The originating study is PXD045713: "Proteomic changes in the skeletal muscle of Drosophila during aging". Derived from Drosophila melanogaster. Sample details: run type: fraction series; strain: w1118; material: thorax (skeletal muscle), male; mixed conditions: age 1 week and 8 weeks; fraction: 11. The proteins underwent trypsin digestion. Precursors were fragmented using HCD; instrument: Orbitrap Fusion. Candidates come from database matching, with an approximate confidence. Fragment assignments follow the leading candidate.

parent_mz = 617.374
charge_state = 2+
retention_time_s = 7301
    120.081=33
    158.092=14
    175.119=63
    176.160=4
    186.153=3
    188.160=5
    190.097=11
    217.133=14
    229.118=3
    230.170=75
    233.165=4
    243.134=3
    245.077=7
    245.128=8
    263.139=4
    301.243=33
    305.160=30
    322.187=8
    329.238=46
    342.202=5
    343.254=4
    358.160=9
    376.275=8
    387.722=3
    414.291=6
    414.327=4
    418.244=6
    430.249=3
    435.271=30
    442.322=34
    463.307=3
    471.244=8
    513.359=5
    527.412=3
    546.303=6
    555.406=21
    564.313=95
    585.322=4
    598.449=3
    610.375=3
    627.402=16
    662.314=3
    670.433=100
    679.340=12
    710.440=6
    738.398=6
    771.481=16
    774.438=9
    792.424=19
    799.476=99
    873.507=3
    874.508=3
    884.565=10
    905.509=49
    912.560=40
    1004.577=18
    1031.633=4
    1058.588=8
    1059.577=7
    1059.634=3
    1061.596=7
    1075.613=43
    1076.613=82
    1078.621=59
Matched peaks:
| m/z | ion |
|---|---|
| 175.119 | y1 |
| 322.187 | y2 |
| 435.271 | y3 |
| 564.313 | y4 |
| 679.340 | y5 |
| 792.424 | y6 |
| 905.509 | y7 |
| 329.238 | b1 |
| 442.322 | b2 |
| 555.406 | b3 |
| 670.433 | b4 |
| 799.476 | b5 |
| 912.560 | b6 |
| 1059.634 | b7 |
| 158.092 | y1-NH3 |
| 305.160 | y2-NH3 |
| 418.244 | y3-NH3 |
| 546.303 | y4-H2O |
| 662.314 | y5-NH3 |
| 301.243 | a1 |
| 414.327 | a2 |
| 527.412 | a3 |
| 771.481 | a5 |
| 884.565 | a6 |
| 1031.633 | a7 |
| 229.118 | internal LD |
| 243.134 | internal EL |
| 245.077 | internal DE |
| 342.202 | internal LLD |
| 358.160 | internal LDE |
| 471.244 | internal LLDE |
| 120.081 | immonium F |
| 230.170 | cleaved tag |
Proposed sequence: (+229.16)-VLLDELFR 0.99
Modifications: a TMT 6/10/11-plex tag on the N-terminus
Monoisotopic mass: 1232.7332 Da
Protein: Protein spartin (spartin, Q9VN45)
Residues: 165-172
Residues the ladder does not order: none